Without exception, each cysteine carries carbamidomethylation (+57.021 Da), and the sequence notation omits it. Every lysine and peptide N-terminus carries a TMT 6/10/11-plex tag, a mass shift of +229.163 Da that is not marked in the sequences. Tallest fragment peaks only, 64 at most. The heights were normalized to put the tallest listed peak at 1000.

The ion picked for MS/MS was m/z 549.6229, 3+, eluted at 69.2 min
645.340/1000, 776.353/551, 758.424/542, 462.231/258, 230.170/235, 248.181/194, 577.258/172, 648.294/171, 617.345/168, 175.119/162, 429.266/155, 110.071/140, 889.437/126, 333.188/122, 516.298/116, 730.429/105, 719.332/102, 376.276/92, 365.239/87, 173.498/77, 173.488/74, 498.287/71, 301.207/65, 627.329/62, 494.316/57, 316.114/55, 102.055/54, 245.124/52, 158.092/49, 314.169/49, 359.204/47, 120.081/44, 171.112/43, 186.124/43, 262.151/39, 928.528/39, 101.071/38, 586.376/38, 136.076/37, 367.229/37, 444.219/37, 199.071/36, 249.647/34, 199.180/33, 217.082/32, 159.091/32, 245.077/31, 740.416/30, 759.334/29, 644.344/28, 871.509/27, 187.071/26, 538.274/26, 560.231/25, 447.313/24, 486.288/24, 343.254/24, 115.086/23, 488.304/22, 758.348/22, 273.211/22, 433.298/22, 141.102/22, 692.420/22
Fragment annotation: 175.12 -> y1 | 262.15 -> y2 | 333.19 -> y3 | 462.23 -> y4 | 577.26 -> y5 | 648.29 -> y6 | 719.33 -> y7 | 776.35 -> y8 | 889.44 -> y9 | 301.21 -> b1 | 429.27 -> b2 | 516.30 -> b3 | 645.34 -> b4 | 758.42 -> b5 | 871.51 -> b6 | 928.53 -> b7 | 158.09 -> y1-17 | 245.12 -> y2-17 | 444.22 -> y4-18 | 560.23 -> y5-17 | 758.35 -> y8-18 | 759.33 -> y8-17 | 498.29 -> b3-18 | 627.33 -> b4-18 | 740.42 -> b5-18 | 273.21 -> a1 | 488.30 -> a3 | 617.35 -> a4 | 730.43 -> a5 | 171.11 -> LG internal | 187.07 -> AD internal | 199.07 -> SE-18 internal | 217.08 -> SE internal | 245.08 -> DE internal | 316.11 -> ADE internal | 101.07 -> imm(Q) | 102.06 -> imm(E) | 230.17 -> intact tag
Proposed sequence: AQSELLGAADEASR
How sure: 0.99
Mods: only the fixed ones | Error: -0.3 ppm | Neutral mass: 1645.847 Da | Stretches of unproven order: none

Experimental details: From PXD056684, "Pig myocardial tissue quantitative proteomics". The sample comes from Sus scrofa domesticus. Sample conditions: strain: Large White; material: myocardial tissue. Protease for the digest: trypsin. Acquired on Orbitrap Fusion with HCD.